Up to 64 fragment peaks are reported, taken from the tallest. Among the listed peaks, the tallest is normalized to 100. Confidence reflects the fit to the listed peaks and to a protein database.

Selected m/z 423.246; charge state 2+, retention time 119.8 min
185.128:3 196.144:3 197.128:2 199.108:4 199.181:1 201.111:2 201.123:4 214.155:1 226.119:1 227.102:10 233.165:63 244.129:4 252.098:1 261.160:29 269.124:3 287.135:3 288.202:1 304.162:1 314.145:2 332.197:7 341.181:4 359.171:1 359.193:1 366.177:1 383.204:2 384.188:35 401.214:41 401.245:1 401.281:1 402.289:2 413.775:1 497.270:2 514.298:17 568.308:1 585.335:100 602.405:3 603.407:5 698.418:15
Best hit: FLAIPER [confident]
Mods: none; Elemental formula: C40H64N10O10; Calculated mass: 844.4807 Da; Cleavages seen: 5 of 6; From protein: Small ribosomal subunit protein uS4 (rpsD, P59129); Position in protein: 179-185; Organism: Chlorobaculum tepidum; Precursor neutral mass: 844.477 Da
Peak assignments: [(185.128, "internal LA"), (199.108, "internal PE-CO"), (227.102, "internal PE"), (233.165, "a2"), (261.160, "b2"), (287.135, "y2-NH3"), (304.162, "y2"), (332.197, "b3"), (383.204, "y3-H2O"), (384.188, "y3-NH3"), (401.214, "y3"), (497.270, "y4-NH3"), (514.298, "y4"), (568.308, "y5-NH3"), (585.335, "y5"), (698.418, "y6")]

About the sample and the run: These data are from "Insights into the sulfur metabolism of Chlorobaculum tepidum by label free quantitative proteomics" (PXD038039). Species sampled: Chlorobaculum tepidum TLS. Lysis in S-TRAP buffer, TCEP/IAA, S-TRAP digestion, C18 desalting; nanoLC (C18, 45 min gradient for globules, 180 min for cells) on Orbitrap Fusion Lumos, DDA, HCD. Digestion of the proteins employed trypsin. Peptides were fragmented with HCD.